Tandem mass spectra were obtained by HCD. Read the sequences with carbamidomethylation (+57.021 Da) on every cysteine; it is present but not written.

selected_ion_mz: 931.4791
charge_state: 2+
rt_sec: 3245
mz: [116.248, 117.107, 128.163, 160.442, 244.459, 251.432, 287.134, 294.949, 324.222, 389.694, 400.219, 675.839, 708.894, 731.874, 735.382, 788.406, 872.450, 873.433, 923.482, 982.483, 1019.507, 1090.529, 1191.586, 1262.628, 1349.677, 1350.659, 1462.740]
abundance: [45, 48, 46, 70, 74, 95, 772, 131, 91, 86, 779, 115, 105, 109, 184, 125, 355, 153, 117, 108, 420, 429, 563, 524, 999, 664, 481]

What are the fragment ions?
- 735.382: y7+
- 872.450: y8+ +H
- 1019.507: y9+ +F
- 1090.529: y10+ +A
- 1191.586: y11+ +T
- 1262.628: y12+ +A
- 1349.677: y13+ +S
- 1462.740: y14+ +I
- 731.874: y14++
- 788.406: y15++ +I
- 287.134: b3+ +SAQ
- 400.219: b4+ +I

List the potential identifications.
SAQIISATAFHSSMALAR (confidence 0.99)

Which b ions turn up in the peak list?
b3 and b4.

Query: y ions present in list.
y7, y8, y9, y10, y11, y12, y13, y14 and y15.

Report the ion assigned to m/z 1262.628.
The signal at m/z 1262.628 corresponds to y12+, namely the last 12 residues (ATAFHSSMALAR), charge 1+.

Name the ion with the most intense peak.
For m/z 1349.677, the assignment is y13+: the last 13 residues (SATAFHSSMALAR), charge 1+.